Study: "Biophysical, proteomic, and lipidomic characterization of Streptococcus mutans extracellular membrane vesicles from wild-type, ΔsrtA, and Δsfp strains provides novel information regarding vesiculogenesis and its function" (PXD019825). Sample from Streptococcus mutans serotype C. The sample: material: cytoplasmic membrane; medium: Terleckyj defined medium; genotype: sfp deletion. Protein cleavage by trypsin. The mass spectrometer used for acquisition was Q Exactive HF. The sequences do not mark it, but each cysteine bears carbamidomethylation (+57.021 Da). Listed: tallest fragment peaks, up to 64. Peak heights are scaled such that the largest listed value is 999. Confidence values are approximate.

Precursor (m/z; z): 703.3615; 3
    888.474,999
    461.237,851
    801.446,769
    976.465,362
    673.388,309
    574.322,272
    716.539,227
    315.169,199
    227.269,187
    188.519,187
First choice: EGAQIKDSFIMSGAVIGEGAK 0.90
Modified residues: none; Precursor error: +0.3 ppm; Backbone bonds with an ion: 6 of 20; Organism: Streptococcus mutans; Precursor neutral mass: 2107.063 Da; Residues whose order the peaks leave open: E1-F9, I10-M11, G13-A14, G17-K21
Peak assignments: 461.237 [y5]; 574.322 [y6]; 673.388 [y7]; 801.446 [y9]; 888.474 [y10]; 976.465 [b9]; 315.169 [internal SGAV]